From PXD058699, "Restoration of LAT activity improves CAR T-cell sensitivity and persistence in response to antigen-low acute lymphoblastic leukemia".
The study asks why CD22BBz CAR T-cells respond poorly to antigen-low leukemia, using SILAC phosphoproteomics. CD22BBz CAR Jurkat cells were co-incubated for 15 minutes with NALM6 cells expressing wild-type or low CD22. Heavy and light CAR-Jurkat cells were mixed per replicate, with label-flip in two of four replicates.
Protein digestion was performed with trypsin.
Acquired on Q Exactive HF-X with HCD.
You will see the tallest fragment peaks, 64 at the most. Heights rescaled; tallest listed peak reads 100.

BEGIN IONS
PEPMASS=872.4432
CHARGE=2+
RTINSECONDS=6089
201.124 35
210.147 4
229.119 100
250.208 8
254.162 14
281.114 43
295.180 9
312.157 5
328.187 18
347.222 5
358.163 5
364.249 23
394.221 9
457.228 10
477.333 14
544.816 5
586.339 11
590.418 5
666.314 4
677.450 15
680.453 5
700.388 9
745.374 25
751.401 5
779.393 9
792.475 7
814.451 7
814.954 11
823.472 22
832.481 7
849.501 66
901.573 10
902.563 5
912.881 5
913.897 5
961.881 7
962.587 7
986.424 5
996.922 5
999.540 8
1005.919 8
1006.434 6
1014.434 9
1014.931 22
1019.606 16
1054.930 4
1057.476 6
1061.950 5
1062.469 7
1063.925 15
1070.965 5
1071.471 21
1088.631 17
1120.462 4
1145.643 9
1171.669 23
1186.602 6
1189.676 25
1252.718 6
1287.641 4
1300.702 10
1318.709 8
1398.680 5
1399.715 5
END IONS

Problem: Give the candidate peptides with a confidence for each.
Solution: VEVETS[Phospho]GIGDSLLNVK[Label:2H(4)] - 99%

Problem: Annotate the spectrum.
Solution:
201.124 a2+
229.119 b2+
250.208 y2+
328.187 b3+
347.222 y3-NH3+
358.163 int EVE
364.249 y3+
457.228 b4+
477.333 y4+
544.816 y11-H3PO4++
590.418 y5+
677.450 y6+
792.475 y7+
832.481 y8-NH3+
849.501 y8+
962.587 y9+
1019.606 y10+
1088.631 y11-H3PO4+
1186.602 y11+
1189.676 y12-H3PO4+
1287.641 y12+
1318.709 y13-H3PO4+
1398.680 y13-H2O+